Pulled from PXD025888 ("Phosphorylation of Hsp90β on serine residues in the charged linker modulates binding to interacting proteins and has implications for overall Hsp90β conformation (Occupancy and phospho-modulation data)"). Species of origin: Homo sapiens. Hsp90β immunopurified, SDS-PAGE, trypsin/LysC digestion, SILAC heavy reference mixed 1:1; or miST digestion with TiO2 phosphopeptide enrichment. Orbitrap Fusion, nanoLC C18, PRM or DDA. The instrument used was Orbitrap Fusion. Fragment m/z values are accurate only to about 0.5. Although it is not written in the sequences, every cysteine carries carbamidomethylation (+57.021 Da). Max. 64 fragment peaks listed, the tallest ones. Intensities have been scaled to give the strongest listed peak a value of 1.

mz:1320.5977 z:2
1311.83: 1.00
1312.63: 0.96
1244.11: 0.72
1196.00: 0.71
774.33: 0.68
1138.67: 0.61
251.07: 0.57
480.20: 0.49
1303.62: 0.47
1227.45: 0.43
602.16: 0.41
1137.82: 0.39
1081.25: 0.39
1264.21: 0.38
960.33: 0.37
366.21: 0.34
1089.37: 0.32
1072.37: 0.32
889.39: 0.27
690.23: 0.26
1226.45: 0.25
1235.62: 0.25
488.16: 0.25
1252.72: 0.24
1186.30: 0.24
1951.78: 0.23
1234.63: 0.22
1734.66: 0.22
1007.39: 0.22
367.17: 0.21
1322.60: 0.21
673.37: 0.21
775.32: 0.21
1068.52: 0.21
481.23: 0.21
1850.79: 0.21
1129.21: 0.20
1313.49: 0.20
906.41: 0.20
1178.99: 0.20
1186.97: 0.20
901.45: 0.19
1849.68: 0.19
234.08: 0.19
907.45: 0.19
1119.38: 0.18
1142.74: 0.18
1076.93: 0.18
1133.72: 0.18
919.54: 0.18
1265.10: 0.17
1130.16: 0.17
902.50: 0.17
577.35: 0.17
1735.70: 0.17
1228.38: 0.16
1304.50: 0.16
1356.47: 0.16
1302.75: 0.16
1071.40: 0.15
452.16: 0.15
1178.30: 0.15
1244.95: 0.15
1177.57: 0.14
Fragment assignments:
| m/z | ion |
|---|---|
| 234.08 | b2-NH3 |
| 251.07 | b2 |
| 366.21 | b3 |
| 452.16 | a4 |
| 480.20 | b4 |
| 481.23 | b4 M+1 |
| 488.16 | y4 |
| 577.35 | b5 |
| 602.16 | y5 |
| 673.37 | y6 or b6-NH3 |
| 690.23 | b6 |
| 774.33 | y7 |
| 775.32 | y7 M+1 |
| 889.39 | y8 or b8-NH3 |
| 906.41 | b8 |
| 960.33 | y9 |
| 1007.39 | a9 |
| 1071.40 | y10-H2O |
| 1072.37 | y10-NH3 or y19-H2O++ |
| 1076.93 | b19++ |
| 1081.25 | y19++ |
| 1089.37 | y10 |
| 1137.82 | y20++ |
| 1142.74 | b20++ |
| 1196.00 | y21++ |
| 1226.45 | y11 |
| 1264.21 | y22++ |
| 1311.83 | p-H2O++ |
| 1734.66 | y15 |
| 1735.70 | y15 M+1 |
| 1849.68 | y16 |
| 1850.79 | y16 M+1 |
Rank 1: LHDNPLTDENK(+8)EHEADTANMSDK(+8)
Confidence: confident, 99%
PTMs: a heavy SILAC label on K11 and a heavy SILAC label on K23
Calculated monoisotopic mass: 2639.1740 Da
Error: +2.6 ppm
Precursor neutral mass: 2639.181 Da